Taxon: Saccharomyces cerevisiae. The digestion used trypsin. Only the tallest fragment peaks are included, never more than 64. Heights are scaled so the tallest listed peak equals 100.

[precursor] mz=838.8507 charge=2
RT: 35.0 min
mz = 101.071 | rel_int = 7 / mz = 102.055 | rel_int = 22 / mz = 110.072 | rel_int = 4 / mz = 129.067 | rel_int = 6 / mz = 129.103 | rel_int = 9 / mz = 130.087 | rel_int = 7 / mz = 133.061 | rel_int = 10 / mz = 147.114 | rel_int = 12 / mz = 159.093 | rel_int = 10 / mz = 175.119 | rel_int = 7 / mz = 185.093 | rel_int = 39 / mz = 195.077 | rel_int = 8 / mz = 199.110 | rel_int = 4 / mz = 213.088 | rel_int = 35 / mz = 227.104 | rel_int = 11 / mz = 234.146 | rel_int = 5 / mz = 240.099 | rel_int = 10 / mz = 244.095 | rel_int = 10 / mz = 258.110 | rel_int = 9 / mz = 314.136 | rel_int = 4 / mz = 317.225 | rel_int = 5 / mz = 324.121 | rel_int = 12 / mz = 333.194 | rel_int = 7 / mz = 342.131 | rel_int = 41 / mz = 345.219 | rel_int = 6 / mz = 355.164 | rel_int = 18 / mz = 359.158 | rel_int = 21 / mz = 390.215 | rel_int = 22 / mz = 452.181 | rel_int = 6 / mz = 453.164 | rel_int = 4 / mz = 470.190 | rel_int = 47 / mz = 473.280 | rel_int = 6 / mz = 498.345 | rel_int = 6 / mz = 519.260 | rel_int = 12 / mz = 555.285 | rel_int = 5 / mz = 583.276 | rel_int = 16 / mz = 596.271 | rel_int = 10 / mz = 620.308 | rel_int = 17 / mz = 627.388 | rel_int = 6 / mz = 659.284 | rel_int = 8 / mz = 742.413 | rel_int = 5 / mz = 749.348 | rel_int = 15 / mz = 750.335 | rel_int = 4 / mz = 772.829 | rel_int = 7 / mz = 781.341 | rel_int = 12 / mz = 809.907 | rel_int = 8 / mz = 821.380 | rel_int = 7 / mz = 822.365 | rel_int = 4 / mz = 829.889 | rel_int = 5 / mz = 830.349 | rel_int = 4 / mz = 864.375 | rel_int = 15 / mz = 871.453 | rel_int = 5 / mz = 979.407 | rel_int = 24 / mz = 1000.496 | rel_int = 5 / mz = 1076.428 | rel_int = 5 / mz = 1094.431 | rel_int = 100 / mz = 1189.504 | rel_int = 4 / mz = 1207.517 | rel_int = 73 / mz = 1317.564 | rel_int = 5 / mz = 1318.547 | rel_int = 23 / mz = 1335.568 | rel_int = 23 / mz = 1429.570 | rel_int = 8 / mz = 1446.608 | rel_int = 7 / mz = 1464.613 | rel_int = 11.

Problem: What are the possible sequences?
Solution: {"DPEQIDDDETEGWK": "99%"}

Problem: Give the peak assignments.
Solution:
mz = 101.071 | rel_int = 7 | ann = Q immonium / mz = 102.055 | rel_int = 22 | ann = E immonium / mz = 110.072 | rel_int = 4 | ann = ? / mz = 129.067 | rel_int = 6 | ann = ? / mz = 129.103 | rel_int = 9 | ann = y1-H2O+ / mz = 130.087 | rel_int = 7 | ann = y1-NH3+ / mz = 133.061 | rel_int = 10 | ann = ? / mz = 147.114 | rel_int = 12 | ann = y1+ / mz = 159.093 | rel_int = 10 | ann = W immonium / mz = 175.119 | rel_int = 7 | ann = ? / mz = 185.093 | rel_int = 39 | ann = a2+ / mz = 195.077 | rel_int = 8 | ann = b2-H2O+ / mz = 199.110 | rel_int = 4 | ann = int. PE-CO / mz = 213.088 | rel_int = 35 | ann = b2+ / mz = 227.104 | rel_int = 11 | ann = int. PE / mz = 234.146 | rel_int = 5 | ann = ? / mz = 240.099 | rel_int = 10 | ann = int. EQ-H2O / mz = 244.095 | rel_int = 10 | ann = ? / mz = 258.110 | rel_int = 9 | ann = int. EQ / mz = 314.136 | rel_int = 4 | ann = a3+ / mz = 317.225 | rel_int = 5 | ann = ? / mz = 324.121 | rel_int = 12 | ann = b3-H2O+ / mz = 333.194 | rel_int = 7 | ann = y2+ / mz = 342.131 | rel_int = 41 | ann = b3+ / mz = 345.219 | rel_int = 6 | ann = ? / mz = 355.164 | rel_int = 18 | ann = int. PEQ / mz = 359.158 | rel_int = 21 | ann = ? / mz = 390.215 | rel_int = 22 | ann = y3+ / mz = 452.181 | rel_int = 6 | ann = b4-H2O+ / mz = 453.164 | rel_int = 4 | ann = b4-NH3+ / mz = 470.190 | rel_int = 47 | ann = b4+ / mz = 473.280 | rel_int = 6 | ann = ? / mz = 498.345 | rel_int = 6 | ann = ? / mz = 519.260 | rel_int = 12 | ann = y4+ / mz = 555.285 | rel_int = 5 | ann = ? / mz = 583.276 | rel_int = 16 | ann = b5+ / mz = 596.271 | rel_int = 10 | ann = ? / mz = 620.308 | rel_int = 17 | ann = y5+ / mz = 627.388 | rel_int = 6 | ann = ? / mz = 659.284 | rel_int = 8 | ann = y11-H2O++ / mz = 742.413 | rel_int = 5 | ann = ? / mz = 749.348 | rel_int = 15 | ann = y6+ / mz = 750.335 | rel_int = 4 | ann = ? / mz = 772.829 | rel_int = 7 | ann = y13-NH3++ / mz = 781.341 | rel_int = 12 | ann = y13++ / mz = 809.907 | rel_int = 8 | ann = ? / mz = 821.380 | rel_int = 7 | ann = ? / mz = 822.365 | rel_int = 4 | ann = ? / mz = 829.889 | rel_int = 5 | ann = ? / mz = 830.349 | rel_int = 4 | ann = parent-NH3++ / mz = 864.375 | rel_int = 15 | ann = y7+ / mz = 871.453 | rel_int = 5 | ann = ? / mz = 979.407 | rel_int = 24 | ann = y8+ / mz = 1000.496 | rel_int = 5 | ann = ? / mz = 1076.428 | rel_int = 5 | ann = y9-H2O+ / mz = 1094.431 | rel_int = 100 | ann = y9+ / mz = 1189.504 | rel_int = 4 | ann = y10-H2O+ / mz = 1207.517 | rel_int = 73 | ann = y10+ / mz = 1317.564 | rel_int = 5 | ann = y11-H2O+ / mz = 1318.547 | rel_int = 23 | ann = y11-NH3+ / mz = 1335.568 | rel_int = 23 | ann = y11+ / mz = 1429.570 | rel_int = 8 | ann = ? / mz = 1446.608 | rel_int = 7 | ann = y12-H2O+ / mz = 1464.613 | rel_int = 11 | ann = y12+.
Probable co-eluting peptide: DQSSIDNHATGEEEEEDEPLLR, charge 3, m/z 838.37; its peaks: y1+ = 175.119 | b2+ = 244.095 | y4+ = 498.345 | y5+ = 627.388 | y6+ = 742.413 | y7+ = 871.453 | y8+ = 1000.496